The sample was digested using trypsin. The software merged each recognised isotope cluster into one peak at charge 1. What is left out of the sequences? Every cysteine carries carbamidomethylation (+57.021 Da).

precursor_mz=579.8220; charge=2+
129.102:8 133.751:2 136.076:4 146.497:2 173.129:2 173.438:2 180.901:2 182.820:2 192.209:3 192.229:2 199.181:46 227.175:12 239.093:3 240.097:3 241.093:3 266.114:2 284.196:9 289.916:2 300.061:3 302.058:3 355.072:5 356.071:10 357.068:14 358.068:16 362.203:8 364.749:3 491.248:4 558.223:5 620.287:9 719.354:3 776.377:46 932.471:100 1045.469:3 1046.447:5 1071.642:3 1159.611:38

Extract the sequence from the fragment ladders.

The precursor's neutral mass is 1157.629 Da, given m/z 579.8220 and charge 2+.

y series read C-terminus first; origin at water plus a proton (19.018):
y 362.203: +343.185 = a gap (residues unknown)
y 491.248: +129.045 = E
y 620.287: +129.039 = E
y 719.354: +99.067 = V
y 776.377: +57.023 = G
y 932.471: +156.094 = a gap (could be R, or G + V, in either order)
What remains between the final y ion and the whole peptide (MH+)? 226.17 = maybe L/I + L/I

b fragments, read from the N-terminus, starting with one proton (1.007):
b2 227.175: +226.168 = maybe L/I + L/I
b3 284.196: +57.021 = G

Given the precursor mass, the b ion at 284.196 and the y ion at 776.377 break bonds that are 99.07 apart: V

Partial sequence: [gap 226.168]GVGVEE[gap 343.185].

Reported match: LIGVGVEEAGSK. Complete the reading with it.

- LI: calculated 226.168, observed 226.168
- AGSK: calculated 343.186, observed 343.185
Its calculated mass is 1157.629 Da, and the precursor gives 1157.629.

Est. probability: 0.99
Assignments: 362.203 y4+ | 491.248 y5+ | 620.287 y6+ | 719.354 y7+ | 776.377 y8+ | 932.471 y10+ | 227.175 b2+ | 284.196 b3+ | 129.102 y1-H2O+ | 199.181 a2+